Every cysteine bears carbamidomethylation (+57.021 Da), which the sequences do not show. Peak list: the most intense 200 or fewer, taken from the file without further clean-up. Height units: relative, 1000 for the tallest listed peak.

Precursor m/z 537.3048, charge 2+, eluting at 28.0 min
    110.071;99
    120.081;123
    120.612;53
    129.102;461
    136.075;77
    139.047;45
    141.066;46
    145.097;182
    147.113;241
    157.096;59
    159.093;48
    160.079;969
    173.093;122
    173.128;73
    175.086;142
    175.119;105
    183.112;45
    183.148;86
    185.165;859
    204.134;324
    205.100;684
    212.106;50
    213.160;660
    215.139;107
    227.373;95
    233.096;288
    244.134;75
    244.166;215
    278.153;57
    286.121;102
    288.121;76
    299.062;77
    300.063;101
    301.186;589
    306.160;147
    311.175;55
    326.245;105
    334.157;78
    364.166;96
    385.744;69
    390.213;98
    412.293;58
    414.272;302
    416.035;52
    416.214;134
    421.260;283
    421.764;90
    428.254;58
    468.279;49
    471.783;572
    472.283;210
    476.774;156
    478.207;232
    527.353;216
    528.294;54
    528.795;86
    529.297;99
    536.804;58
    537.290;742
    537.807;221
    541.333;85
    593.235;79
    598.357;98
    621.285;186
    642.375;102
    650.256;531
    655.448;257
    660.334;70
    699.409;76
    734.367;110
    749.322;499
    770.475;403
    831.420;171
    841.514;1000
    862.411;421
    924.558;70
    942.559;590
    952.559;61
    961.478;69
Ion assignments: 129.102 = y1-H2O; 145.097 = int. TA-CO; 147.113 = y1; 173.093 = int. TA; 205.100 = a2; 233.096 = b2; 244.166 = y2; 286.121 = b3-H2O; 301.186 = y3; 385.744 = y7²⁺; 412.293 = int. KLIG; 414.272 = y4; 416.214 = int. TADK; 421.260 = y8²⁺; 421.764 = y8²⁺ iso1; 471.783 = y9²⁺; 472.283 = y9²⁺ iso1; 527.353 = y5; 528.294 = precursor-H2O²⁺; 528.795 = precursor-NH3²⁺; 529.297 = precursor-NH3²⁺ iso1; 655.448 = y6; 660.334 = b6; 770.475 = y7; 841.514 = y8; 924.558 = y9-H2O; 942.559 = y9
Leading candidate: MTADKLIGPK, 99%
Formula: C47H84N12O14S
Theoretical neutral mass: 1072.5951 Da
Error: -0.0 ppm
Share of listed intensity explained: 45%
Backbone bonds with an ion: 9 of 9
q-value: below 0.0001
Observed mass: 1072.595 Da
Order taken from the database: none

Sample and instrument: The sample was obtained from Homo sapiens. Sample conditions: strain: ARPE-19; material: late endosomes; genotype: wild type. Cleaved with trypsin. Recorded on Q Exactive HF.